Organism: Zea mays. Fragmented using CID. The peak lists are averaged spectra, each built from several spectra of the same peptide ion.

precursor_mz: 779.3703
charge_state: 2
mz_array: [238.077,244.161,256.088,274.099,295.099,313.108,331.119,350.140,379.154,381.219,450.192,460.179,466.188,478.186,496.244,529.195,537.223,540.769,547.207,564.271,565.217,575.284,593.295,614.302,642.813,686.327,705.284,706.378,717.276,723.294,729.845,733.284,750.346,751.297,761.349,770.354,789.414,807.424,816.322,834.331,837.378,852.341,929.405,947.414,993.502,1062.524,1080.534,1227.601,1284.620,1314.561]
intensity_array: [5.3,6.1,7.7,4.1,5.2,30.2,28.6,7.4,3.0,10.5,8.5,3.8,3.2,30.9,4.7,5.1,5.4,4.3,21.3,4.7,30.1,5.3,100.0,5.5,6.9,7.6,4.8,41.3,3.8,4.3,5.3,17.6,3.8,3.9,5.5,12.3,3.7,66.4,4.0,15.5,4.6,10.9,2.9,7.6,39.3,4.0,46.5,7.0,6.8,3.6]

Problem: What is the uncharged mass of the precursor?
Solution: Mass (neutral) 1556.726 Da, computed as (m/z − 1.00728) × 2.

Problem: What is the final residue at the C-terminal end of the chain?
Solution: Lysine [K].

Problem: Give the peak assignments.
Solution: 244.16 [y2 +PK]; 381.22 [y3 +H]; 496.24 [y4 +D]; 593.30 [y5 +P]; 706.38 [y6 +L]; 807.42 [y7 +T]; 993.50 [y8 +W]; 1080.53 [y9 +S]; 540.77 [y9++]; 1227.60 [y10 +F]; 614.30 [y10++]; 1284.62 [y11 +G]; 642.81 [y11++]; 686.33 [y12++ +S]; 729.85 [y13++ +S]; 274.10 [b3 +[+42.0106]-GSS]; 331.12 [b4 +G]; 478.19 [b5 +F]; 565.22 [b6 +S]; 751.30 [b7 +W]; 852.34 [b8 +T]; 1314.56 [b12]; 575.28 [y5-H2O]; 789.41 [y7-H2O]; 1062.52 [y9-H2O]; 256.09 [b3-H2O]; 313.11 [b4-H2O]; 460.18 [b5-H2O]; 547.21 [b6-H2O]; 733.28 [b7-H2O]; 834.33 [b8-H2O]; 947.41 [b9-H2O]; 450.19 [a5]; 537.22 [a6]; 723.29 [a7]; 770.35 [p-H2O++]; 350.14 [int. PDH]; 379.15 [int. SSGF]

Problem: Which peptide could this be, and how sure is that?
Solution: [+42.0106]-GSSGFSWTLPDHPK (confident, 99%)

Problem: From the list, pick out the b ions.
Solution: b3, b4, b5, b6, b7, b8 and b12.